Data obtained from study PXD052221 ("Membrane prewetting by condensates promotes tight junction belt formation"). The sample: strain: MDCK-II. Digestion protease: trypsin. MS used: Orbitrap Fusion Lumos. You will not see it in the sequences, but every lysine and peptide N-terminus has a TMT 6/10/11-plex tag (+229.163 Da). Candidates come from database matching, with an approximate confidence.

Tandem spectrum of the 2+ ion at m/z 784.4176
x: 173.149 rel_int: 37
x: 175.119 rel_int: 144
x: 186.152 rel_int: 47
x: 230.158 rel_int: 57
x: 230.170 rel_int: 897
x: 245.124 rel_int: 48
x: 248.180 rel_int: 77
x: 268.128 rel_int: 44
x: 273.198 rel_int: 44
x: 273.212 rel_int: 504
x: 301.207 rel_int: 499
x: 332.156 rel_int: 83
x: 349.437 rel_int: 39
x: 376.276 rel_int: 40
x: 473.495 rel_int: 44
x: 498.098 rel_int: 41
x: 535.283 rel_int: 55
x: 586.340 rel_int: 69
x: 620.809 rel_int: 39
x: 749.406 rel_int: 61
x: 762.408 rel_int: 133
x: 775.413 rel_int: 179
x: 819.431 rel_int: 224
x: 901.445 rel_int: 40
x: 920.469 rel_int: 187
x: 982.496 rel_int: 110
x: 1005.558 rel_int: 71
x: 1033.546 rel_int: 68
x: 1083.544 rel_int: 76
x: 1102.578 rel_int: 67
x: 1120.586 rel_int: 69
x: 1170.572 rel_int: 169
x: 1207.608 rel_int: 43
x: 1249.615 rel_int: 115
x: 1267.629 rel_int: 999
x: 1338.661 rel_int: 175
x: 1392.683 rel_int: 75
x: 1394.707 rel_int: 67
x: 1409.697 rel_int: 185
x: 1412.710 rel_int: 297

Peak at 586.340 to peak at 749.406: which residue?
The spacing of 163.066 matches tyrosine (Y), whose residue mass is 163.063.

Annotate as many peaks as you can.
{"175.12": "y1", "230.17": "intact tag", "245.12": "y2-NH3", "273.21": "a1", "301.21": "b1", "332.16": "y3-NH3", "535.28": "y5", "586.34": "b4", "749.41": "b5", "762.41": "y8", "775.41": "precursor-H2O(2+)", "819.43": "y9", "920.47": "b8", "982.50": "y10", "1005.56": "a9", "1033.55": "b9", "1083.54": "y11", "1102.58": "b10-H2O", "1120.59": "b10", "1170.57": "y12", "1249.62": "y13-H2O", "1267.63": "y13"}

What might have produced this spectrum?
APSTYGGGLSVSSR [0.99]

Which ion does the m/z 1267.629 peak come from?
m/z 1267.629: y13, the last 13 residues (PSTYGGGLSVSSR), charge 1+.

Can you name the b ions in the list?
b1, b4, b5, b8, b9 and b10.

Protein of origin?
Keratin, type I cytoskeletal 16 (KRT16, P08779, Homo sapiens), residues 42 to 55.

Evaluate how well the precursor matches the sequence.
The computed m/z is 784.4175; the error is therefore +0.1 ppm.